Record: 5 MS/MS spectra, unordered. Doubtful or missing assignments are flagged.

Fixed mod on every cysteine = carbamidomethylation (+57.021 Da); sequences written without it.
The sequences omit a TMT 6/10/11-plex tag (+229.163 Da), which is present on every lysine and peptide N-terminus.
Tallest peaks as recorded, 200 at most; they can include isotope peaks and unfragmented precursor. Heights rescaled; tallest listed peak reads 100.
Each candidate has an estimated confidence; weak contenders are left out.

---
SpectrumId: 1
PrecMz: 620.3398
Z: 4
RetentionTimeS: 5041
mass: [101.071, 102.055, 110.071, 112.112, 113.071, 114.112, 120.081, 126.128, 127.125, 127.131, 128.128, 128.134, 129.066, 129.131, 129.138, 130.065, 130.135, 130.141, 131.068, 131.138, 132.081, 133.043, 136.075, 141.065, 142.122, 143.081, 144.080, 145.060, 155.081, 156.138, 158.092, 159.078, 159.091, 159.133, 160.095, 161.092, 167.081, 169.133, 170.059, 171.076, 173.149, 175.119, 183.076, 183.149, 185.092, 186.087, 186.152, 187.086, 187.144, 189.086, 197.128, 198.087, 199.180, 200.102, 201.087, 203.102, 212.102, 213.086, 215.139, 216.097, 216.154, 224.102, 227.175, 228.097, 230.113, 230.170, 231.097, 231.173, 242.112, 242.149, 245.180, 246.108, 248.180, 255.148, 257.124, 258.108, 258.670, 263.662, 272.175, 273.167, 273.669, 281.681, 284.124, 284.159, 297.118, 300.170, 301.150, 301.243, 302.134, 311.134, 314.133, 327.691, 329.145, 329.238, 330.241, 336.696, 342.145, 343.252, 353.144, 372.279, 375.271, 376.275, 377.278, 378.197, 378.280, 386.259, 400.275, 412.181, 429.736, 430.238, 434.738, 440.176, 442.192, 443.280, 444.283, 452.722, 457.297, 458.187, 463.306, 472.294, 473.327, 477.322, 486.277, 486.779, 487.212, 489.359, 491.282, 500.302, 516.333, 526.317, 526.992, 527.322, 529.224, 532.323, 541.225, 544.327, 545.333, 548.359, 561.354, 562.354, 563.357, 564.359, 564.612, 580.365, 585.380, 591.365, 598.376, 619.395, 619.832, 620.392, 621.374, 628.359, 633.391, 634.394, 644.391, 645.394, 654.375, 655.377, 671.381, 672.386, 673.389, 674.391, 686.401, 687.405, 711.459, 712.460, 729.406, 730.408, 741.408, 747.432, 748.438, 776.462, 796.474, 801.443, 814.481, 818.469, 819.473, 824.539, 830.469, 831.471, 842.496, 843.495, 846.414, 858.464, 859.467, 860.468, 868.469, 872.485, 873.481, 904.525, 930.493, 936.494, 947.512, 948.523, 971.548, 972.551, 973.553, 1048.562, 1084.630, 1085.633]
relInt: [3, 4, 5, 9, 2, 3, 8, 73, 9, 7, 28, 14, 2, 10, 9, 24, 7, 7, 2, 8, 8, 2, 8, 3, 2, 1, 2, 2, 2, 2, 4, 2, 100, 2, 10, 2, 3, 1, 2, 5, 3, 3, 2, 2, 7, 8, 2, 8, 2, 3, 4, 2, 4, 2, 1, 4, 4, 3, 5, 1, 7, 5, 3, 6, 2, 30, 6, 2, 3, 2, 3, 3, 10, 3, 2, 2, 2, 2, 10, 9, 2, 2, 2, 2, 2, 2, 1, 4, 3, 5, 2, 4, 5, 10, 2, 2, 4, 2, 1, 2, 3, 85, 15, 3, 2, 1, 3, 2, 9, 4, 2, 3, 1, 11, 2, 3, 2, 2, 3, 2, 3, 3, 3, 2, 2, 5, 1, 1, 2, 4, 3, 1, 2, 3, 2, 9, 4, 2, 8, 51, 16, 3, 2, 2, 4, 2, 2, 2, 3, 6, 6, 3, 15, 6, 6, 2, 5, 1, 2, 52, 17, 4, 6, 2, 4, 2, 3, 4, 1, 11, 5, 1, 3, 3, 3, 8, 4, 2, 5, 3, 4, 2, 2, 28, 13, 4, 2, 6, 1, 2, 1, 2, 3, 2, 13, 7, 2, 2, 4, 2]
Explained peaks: 376.275 y1, 562.354 y2, 281.681 y2 2+, 633.391 y3, 747.432 y4, 818.469 y5, 947.512 y6, 1048.562 y7, 343.252 b1, 457.297 b2, 544.327 b3, 672.386 b4, 858.464 b5, 971.548 b6, 1084.630 b7, 273.167 y2-NH3 2+, 730.408 y4-NH3, 801.443 y5-NH3, 930.493 y6-NH3, 526.317 b3-H2O, 654.375 b4-H2O, 516.333 a3, 644.391 a4, 830.469 a5, 141.065 int GT-H2O, 145.060 int SG, 158.092 int AN-CO, 159.078 int GT, 161.092 int TS-CO, 171.076 int TS-H2O, 183.076 int EA-H2O, 185.092 int TT-H2O, 186.087 int AN, 187.144 int LT-CO, 189.086 int TS, 197.128 int LT-H2O, 198.087 int SQ-H2O, 199.180 int LL-CO, 201.087 int EA, 203.102 int TT, 213.086 int TE-H2O, 215.139 int LT, 216.097 int SQ, 227.175 int LL, 228.097 int TSG-H2O, 231.097 int TE, 246.108 int TSG, 257.124 int ANA, 272.175 int WL-CO, 284.124 int TEA-H2O, 300.170 int WL, 302.134 int TEA, 101.071 immonium Q, 102.055 immonium E, 159.091 immonium W, 230.170 cleaved tag, 126.128 tag reporter, 127.125 tag reporter, 127.131 tag reporter, 128.128 tag reporter, 128.134 tag reporter, 129.131 tag reporter, 129.138 tag reporter, 130.135 tag reporter, 130.141 tag reporter, 131.138 tag reporter, 160.095 immonium W iso1, 231.173 cleaved tag iso1, 273.669 y2-NH3 2+ iso1, 377.278 y1 iso1, 378.280 y1 iso2, 527.322 b3-H2O iso1, 545.333 b3 iso1, 563.357 y2 iso1, 564.359 y2 iso2, 634.394 y3 iso1, 645.394 a4 iso1, 655.377 b4-H2O iso1, 673.389 b4 iso1, 674.391 b4 iso2, 748.438 y4 iso1, 819.473 y5 iso1, 831.471 a5 iso1, 859.467 b5 iso1, 860.468 b5 iso2, 948.523 y6 iso1, 972.551 b6 iso1, 973.553 b6 iso2, 1085.633 b7 iso1
Call: INSQWLLTSGTTEANAWK 0.75

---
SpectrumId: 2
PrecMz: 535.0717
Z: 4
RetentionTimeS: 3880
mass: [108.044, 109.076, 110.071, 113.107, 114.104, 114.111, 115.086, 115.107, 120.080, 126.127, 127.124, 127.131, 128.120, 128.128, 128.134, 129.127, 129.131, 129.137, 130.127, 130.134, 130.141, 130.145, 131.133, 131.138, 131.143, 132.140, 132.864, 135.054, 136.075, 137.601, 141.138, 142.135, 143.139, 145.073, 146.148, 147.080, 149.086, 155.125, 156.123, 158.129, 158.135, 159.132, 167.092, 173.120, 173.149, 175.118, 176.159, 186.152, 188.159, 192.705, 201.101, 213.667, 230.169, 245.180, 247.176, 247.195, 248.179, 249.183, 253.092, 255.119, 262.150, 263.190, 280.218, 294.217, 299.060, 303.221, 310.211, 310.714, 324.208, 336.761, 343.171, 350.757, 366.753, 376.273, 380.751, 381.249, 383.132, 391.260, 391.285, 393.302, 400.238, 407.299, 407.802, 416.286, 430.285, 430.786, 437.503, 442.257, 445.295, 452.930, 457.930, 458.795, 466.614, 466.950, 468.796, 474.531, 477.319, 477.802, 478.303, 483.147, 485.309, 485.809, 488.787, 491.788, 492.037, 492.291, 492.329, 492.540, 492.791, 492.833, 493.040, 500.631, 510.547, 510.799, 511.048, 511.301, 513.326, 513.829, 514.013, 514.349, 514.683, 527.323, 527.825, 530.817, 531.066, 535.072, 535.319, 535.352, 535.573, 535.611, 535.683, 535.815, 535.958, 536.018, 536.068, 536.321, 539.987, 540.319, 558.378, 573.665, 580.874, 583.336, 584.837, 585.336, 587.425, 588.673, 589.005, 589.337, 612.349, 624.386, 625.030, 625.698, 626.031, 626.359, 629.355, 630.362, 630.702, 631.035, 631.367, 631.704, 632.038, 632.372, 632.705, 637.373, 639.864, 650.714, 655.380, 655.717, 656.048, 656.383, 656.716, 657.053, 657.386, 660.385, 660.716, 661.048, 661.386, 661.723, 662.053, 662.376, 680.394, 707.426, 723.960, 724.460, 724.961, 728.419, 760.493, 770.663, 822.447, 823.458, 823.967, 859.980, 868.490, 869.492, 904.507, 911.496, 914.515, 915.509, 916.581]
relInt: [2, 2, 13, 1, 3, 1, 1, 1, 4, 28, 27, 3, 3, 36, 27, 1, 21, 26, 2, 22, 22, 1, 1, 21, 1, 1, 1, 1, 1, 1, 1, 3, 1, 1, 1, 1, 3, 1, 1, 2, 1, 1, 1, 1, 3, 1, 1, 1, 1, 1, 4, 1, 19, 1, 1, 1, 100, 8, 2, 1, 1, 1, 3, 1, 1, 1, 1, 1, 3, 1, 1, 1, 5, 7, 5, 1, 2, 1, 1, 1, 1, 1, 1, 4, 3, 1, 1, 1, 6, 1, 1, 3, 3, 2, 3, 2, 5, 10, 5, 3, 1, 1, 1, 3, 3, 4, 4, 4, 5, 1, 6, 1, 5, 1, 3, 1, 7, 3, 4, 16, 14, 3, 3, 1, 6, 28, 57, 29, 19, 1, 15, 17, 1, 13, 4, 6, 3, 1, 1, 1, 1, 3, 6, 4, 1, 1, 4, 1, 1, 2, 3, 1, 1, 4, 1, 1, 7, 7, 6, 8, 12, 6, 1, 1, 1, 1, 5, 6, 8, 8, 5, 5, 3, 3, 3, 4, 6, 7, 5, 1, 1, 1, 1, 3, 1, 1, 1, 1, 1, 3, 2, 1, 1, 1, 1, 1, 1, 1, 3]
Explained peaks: nothing assigned
Call: no peptide assigned

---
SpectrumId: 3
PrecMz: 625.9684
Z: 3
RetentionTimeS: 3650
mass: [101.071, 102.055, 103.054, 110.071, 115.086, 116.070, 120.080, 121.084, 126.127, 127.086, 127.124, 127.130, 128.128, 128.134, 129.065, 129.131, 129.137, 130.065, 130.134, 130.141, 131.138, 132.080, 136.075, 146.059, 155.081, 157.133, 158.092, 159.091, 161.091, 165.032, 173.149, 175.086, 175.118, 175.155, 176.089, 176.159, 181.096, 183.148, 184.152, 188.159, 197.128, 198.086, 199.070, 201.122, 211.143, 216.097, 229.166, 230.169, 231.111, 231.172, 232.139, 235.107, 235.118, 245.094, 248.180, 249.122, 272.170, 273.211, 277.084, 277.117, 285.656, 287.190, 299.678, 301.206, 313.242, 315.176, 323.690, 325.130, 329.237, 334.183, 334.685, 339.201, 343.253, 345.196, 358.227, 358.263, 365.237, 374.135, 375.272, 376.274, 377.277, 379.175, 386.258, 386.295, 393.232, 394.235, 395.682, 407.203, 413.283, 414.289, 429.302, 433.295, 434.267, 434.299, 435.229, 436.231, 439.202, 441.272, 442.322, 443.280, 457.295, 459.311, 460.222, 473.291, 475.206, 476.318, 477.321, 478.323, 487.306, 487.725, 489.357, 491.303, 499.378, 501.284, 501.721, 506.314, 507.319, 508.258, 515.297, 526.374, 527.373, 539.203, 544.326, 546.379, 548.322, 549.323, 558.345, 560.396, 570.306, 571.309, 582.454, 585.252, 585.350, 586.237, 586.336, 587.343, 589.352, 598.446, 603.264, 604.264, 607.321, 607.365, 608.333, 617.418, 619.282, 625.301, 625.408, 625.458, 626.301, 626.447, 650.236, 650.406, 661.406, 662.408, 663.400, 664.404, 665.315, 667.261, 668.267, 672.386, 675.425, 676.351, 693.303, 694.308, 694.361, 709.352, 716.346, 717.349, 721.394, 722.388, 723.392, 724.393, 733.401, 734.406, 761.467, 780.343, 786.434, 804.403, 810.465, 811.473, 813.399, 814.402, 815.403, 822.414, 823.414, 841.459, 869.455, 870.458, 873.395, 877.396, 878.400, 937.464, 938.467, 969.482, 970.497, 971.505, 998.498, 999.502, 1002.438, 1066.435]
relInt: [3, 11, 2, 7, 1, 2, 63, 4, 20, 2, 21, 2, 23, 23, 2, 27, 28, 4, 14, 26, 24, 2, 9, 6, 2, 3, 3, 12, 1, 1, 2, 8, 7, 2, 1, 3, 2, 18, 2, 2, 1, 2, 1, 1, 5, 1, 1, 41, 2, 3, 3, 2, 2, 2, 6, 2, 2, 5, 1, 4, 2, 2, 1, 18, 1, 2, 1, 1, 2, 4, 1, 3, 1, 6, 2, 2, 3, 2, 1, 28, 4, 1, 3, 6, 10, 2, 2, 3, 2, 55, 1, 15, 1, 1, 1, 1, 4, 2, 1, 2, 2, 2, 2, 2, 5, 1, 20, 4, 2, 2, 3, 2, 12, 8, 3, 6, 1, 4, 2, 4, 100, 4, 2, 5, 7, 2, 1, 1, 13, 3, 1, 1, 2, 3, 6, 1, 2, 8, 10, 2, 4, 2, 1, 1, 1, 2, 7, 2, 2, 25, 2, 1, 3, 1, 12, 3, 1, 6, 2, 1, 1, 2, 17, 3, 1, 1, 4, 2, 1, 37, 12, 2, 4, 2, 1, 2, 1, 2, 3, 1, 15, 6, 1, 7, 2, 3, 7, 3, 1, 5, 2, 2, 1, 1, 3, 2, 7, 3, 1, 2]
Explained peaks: 175.118 y1, 232.139 y2, 379.175 y3, 539.203 y4, 667.261 y5, 780.343 y6, 877.396 y7, 439.202 y7 2+, 393.232 b1, 506.314 b2, 607.365 b3, 722.388 b4, 869.455 b5, 998.498 b6, 158.092 y1-NH3, 315.176 y3-CH4SO, 475.206 y4-CH4SO, 603.264 y5-CH4SO, 650.236 y5-NH3, 716.346 y6-CH4SO, 813.399 y7-CH4SO, 407.203 y7-CH4SO 2+, 589.352 b3-H2O, 365.237 a1, 841.459 a5, 970.497 a6, 339.201 int PIQ, 101.071 immonium Q, 102.055 immonium E, 120.080 immonium F, 136.075 immonium Y, 230.169 cleaved tag, 126.127 tag reporter, 127.124 tag reporter, 127.130 tag reporter, 128.128 tag reporter, 128.134 tag reporter, 129.131 tag reporter, 129.137 tag reporter, 130.134 tag reporter, 130.141 tag reporter, 131.138 tag reporter, 121.084 immonium F iso1, 231.172 cleaved tag iso1, 394.235 b1 iso1, 507.319 b2 iso1, 604.264 y5-CH4SO iso1, 668.267 y5 iso1, 717.349 y6-CH4SO iso1, 723.392 b4 iso1, 724.393 b4 iso2, 814.402 y7-CH4SO iso1, 815.403 y7-CH4SO iso2, 870.458 b5 iso1, 878.400 y7 iso1, 971.505 a6 iso1, 999.502 b6 iso1
Call: YLTDFEPIQCM[Oxidation]GR as its M+1 isotope 0.99

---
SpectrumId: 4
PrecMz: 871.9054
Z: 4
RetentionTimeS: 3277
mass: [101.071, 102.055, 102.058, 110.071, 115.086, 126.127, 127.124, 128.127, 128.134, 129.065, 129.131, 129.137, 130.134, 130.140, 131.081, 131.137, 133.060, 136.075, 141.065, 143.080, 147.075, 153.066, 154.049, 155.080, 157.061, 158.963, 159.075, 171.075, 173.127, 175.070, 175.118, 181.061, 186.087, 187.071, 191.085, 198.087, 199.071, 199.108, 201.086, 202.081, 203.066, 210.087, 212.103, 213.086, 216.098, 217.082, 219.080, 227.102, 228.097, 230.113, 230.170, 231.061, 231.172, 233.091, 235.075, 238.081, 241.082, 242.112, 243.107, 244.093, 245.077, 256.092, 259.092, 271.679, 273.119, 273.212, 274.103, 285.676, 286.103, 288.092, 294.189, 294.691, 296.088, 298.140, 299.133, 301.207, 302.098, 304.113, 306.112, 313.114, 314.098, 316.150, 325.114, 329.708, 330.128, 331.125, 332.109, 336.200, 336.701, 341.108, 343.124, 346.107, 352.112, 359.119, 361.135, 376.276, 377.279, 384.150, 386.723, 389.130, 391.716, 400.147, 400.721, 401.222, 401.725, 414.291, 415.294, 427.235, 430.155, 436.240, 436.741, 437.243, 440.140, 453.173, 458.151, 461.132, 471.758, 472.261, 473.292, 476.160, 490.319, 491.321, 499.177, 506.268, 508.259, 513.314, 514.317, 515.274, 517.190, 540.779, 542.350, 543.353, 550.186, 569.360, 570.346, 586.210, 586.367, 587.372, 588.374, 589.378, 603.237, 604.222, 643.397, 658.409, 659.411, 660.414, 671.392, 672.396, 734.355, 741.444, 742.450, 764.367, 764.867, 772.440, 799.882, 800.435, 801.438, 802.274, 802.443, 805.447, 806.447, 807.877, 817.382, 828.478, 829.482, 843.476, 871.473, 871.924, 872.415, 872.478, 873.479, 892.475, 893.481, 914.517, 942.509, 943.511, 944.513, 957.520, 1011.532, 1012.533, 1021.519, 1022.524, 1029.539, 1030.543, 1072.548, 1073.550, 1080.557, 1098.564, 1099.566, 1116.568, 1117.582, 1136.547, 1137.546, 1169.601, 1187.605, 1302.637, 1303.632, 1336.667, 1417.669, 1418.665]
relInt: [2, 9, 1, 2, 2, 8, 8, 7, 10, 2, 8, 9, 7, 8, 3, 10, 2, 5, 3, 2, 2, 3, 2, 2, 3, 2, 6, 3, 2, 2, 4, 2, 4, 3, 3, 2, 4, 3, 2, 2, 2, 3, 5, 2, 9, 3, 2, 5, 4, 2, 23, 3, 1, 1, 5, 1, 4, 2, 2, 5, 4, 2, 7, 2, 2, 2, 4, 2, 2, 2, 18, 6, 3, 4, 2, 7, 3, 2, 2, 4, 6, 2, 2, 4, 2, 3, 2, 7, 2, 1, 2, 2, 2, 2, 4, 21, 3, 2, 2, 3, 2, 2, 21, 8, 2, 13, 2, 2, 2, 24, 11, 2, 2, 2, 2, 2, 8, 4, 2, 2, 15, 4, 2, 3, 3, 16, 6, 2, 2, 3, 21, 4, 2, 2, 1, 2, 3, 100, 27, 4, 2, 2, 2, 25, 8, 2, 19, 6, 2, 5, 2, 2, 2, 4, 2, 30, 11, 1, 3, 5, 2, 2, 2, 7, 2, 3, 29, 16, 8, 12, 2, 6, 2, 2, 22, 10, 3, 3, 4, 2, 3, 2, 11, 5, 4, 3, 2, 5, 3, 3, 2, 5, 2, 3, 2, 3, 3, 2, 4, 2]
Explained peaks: 376.276 y1, 490.319 y2, 587.372 y3, 294.189 y3 2+, 658.409 y4, 329.708 y4 2+, 805.447 y5, 892.475 y6, 1021.519 y7, 1136.547 y8, 1336.667 y10, 301.207 b1, 414.291 b2, 542.350 b3, 671.392 b4, 800.435 b5, 942.509 b7, 1029.539 b8, 1116.568 b9, 1187.605 b10, 1302.637 b11, 1417.669 b12, 473.292 y2-NH3, 569.360 y3-H2O, 570.346 y3-NH3, 285.676 y3-NH3 2+, 741.444 y5-CH4SO, 828.478 y6-CH4SO, 957.520 y7-CH4SO, 1072.548 y8-CH4SO, 1011.532 b8-H2O, 1098.564 b9-H2O, 1169.601 b10-H2O, 273.212 a1, 643.397 a4, 772.440 a5, 914.517 a7, 115.086 int AA-CO, 129.065 int GA, 131.081 int AS-CO, 141.065 int AS-H2O, 143.080 int AA, 147.075 int SS-CO, 157.061 int SS-H2O, 159.075 int AS, 175.070 int SS, 186.087 int AN, 187.071 int AD, 191.085 int M[Oxidation]A-CO, 198.087 int QS-H2O, 199.071 int TD-H2O, 201.086 int EA, 202.081 int SGG, 203.066 int DS, 212.103 int PN, 216.098 int QS, 217.082 int TD, 219.080 int M[Oxidation]A, 230.113 int AAS, 231.061 int DD, 235.075 int SM[Oxidation], 241.082 int EE-H2O, 243.107 int GAN, 244.093 int DQ, 245.077 int DE, 256.092 int SAD-H2O, 259.092 int EE, 273.119 int QSG, 274.103 int SAD, 286.103 int TDS-H2O, 298.140 int DSL-H2O, 302.098 int ADD, 304.113 int TDS, 306.112 int SM[Oxidation]A, 313.114 int DQS-H2O, 314.098 int DES-H2O, 316.150 int DSL, 330.128 int EEA, 331.125 int DQS, 332.109 int DES, 359.119 int DDQ, 361.135 int SSAD, 389.130 int SADD, 430.155 int ADDQ, 101.071 immonium Q, 102.055 immonium E, 230.170 cleaved tag, 126.127 tag reporter, 127.124 tag reporter, 128.127 tag reporter, 128.134 tag reporter, 129.131 tag reporter, 129.137 tag reporter, 130.134 tag reporter, 130.140 tag reporter, 131.137 tag reporter, 231.172 cleaved tag iso1, 294.691 y3 2+ iso1, 377.279 y1 iso1, 415.294 b2 iso1, 491.321 y2 iso1, 543.353 b3 iso1, 588.374 y3 iso1, 589.378 y3 iso2, 659.411 y4 iso1, 660.414 y4 iso2, 672.396 b4 iso1, 742.450 y5-CH4SO iso1, 801.438 b5 iso1, 802.443 b5 iso2, 806.447 y5 iso1, 829.482 y6-CH4SO iso1, 893.481 y6 iso1, 943.511 b7 iso1, 944.513 b7 iso2, 1012.533 b8-H2O iso1, 1022.524 y7 iso1, 1030.543 b8 iso1, 1073.550 y8-CH4SO iso1, 1099.566 b9-H2O iso1, 1137.546 y8 iso1, 1303.632 b11 iso1, 1418.665 b12 iso1
Call: ALQEEAASSADDQSGGANTDSLDESM[Oxidation]APNK as its M+1 isotope 0.95

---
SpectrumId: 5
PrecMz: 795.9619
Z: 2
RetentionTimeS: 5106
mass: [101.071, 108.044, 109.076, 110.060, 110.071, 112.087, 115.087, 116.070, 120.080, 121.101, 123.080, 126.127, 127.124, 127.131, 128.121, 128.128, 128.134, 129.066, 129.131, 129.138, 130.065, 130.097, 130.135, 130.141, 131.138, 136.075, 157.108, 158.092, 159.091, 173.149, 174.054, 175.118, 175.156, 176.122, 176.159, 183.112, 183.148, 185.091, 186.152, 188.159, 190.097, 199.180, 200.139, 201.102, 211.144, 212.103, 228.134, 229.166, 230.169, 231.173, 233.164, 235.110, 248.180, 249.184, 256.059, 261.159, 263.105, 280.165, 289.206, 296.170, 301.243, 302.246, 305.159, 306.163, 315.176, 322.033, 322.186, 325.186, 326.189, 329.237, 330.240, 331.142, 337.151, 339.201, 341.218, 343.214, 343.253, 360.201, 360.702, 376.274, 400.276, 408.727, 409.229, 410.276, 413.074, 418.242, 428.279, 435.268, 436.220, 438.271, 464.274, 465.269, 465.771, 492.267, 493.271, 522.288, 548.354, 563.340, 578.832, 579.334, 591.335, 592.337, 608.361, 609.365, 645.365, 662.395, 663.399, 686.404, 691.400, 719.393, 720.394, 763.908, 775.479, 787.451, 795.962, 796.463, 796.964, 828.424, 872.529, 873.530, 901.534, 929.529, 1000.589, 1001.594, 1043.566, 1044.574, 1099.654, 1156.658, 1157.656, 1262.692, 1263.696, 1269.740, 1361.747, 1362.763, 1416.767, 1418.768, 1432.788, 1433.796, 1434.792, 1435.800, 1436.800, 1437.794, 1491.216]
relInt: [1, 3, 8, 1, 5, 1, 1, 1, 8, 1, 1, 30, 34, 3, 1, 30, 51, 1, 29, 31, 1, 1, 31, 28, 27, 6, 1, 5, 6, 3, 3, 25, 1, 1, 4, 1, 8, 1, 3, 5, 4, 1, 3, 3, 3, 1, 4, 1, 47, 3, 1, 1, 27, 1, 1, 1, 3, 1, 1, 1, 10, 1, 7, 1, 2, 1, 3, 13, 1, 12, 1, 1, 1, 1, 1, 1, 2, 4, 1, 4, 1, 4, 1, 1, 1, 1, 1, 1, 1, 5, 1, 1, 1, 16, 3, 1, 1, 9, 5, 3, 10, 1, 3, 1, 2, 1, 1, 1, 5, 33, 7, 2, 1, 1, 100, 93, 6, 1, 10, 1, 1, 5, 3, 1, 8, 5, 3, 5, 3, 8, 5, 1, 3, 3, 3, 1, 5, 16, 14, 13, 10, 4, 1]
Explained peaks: 175.118 y1, 322.186 y2, 435.268 y3, 548.354 y4, 662.395 y5, 775.479 y6, 872.529 y7, 1000.589 y8, 1099.654 y9, 1262.692 y10, 329.237 b1, 492.267 b2, 591.335 b3, 719.393 b4, 929.529 b6, 1043.566 b7, 1156.658 b8, 1269.740 b9, 157.108 y1-H2O, 158.092 y1-NH3, 305.159 y2-NH3, 418.242 y3-NH3, 645.365 y5-NH3, 301.243 a1, 464.274 a2, 563.340 a3, 691.400 a4, 901.534 a6, 787.451 precursor-NH3 2+, 795.962 precursor 2+, 183.148 int PI-CO, 200.139 int VQ-CO, 211.144 int PI, 228.134 int VQ, 233.164 int IF-CO, 235.110 int M[Dioxidation]V-CO, 261.159 int IF, 263.105 int M[Dioxidation]V, 325.186 int VQP, 339.201 int QPI, 341.218 int INL, 438.271 int VQPI, 101.071 immonium Q, 112.087 immonium R-NH3, 120.080 immonium F, 230.169 cleaved tag, 126.127 tag reporter, 127.124 tag reporter, 127.131 tag reporter, 128.128 tag reporter, 128.134 tag reporter, 129.131 tag reporter, 129.138 tag reporter, 130.135 tag reporter, 130.141 tag reporter, 131.138 tag reporter, 176.122 y1 iso1, 231.173 cleaved tag iso1, 302.246 a1 iso1, 306.163 y2-NH3 iso1, 326.189 int VQP iso1, 330.240 b1 iso1, 493.271 b2 iso1, 592.337 b3 iso1, 663.399 y5 iso1, 720.394 b4 iso1, 796.463 precursor 2+ iso1, 796.964 precursor 2+ iso2, 873.530 y7 iso1, 1001.594 y8 iso1, 1044.574 b7 iso1, 1157.656 b8 iso1, 1263.696 y10 iso1
Call: VM[Dioxidation]VQPINLIFR 0.90

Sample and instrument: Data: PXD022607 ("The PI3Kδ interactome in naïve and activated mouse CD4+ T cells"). Source organism: Mus musculus. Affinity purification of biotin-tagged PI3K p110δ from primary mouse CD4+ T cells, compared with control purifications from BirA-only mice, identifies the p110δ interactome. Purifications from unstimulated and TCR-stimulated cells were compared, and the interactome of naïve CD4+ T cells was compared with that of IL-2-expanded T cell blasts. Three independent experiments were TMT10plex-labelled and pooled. The sample: material: CD4+ T cell blasts; extract: streptavidin affinity purification; mixed: p110δ-AviTag vs control pull-down, unstimulated vs TCR-stimulated. Digestion was done with trypsin. Spectra were acquired by HCD fragmentation; the instrument was Q Exactive Plus.